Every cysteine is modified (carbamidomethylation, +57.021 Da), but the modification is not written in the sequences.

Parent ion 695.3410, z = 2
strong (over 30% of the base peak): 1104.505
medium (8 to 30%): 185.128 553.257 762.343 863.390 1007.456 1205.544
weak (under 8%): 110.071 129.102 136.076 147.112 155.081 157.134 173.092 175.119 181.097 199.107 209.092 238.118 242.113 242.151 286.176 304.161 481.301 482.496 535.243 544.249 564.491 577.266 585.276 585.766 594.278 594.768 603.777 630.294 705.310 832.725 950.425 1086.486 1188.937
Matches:
#1 LATPGSTGQSWER - 99%
Modified residues: none | Precursor error: -0.7 ppm | Share of listed intensity explained: 85% | Bond coverage: 9 of 12 | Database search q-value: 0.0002
Peak identities: 155.08 -> internal PG; 157.13 -> a2; 173.09 -> internal AT; 175.12 -> y1; 181.10 -> internal TP-H2O; 185.13 -> b2; 199.11 -> internal TP; 242.11 -> internal PGS; 286.18 -> b3; 304.16 -> y2; 544.25 -> y10-NH3++; 577.27 -> y4; 594.28 -> y11-H2O++; 594.77 -> y11-NH3++; 630.29 -> y12-NH3++; 762.34 -> y6; 863.39 -> y7; 950.43 -> y8; 1007.46 -> y9; 1086.49 -> y10-H2O; 1104.51 -> y10; 1205.54 -> y11

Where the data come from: Sampled organism(s): Drosophila melanogaster. Recorded for this sample: strain: w1118; material: sperm from seminal vesicles; time: 7 days old; medium: cornmeal medium. Digest: trypsin. MS used: Q Exactive.